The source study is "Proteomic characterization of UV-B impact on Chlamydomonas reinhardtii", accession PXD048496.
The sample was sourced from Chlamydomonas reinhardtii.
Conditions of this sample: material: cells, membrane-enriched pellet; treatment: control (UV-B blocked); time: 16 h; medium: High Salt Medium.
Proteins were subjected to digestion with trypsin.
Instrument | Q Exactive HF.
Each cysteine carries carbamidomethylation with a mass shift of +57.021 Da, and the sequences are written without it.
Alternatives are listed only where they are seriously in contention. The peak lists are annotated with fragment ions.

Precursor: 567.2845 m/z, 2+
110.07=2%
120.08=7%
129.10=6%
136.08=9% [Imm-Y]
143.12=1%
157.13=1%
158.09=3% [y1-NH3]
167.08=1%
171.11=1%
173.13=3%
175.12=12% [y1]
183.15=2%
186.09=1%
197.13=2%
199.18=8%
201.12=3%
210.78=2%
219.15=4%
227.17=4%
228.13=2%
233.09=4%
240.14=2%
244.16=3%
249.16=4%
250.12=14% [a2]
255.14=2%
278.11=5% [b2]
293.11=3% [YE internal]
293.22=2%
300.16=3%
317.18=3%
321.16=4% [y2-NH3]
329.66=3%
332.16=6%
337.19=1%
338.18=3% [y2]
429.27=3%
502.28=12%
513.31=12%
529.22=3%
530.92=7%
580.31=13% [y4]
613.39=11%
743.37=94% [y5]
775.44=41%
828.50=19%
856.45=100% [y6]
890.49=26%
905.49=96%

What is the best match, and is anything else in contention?
NYLYELYR
Estimated probability: 0.99

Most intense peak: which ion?
The annotation at m/z 856.45 is y6, which stands for the last 6 residues (LYELYR), charge 1+.

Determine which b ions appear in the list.
b2.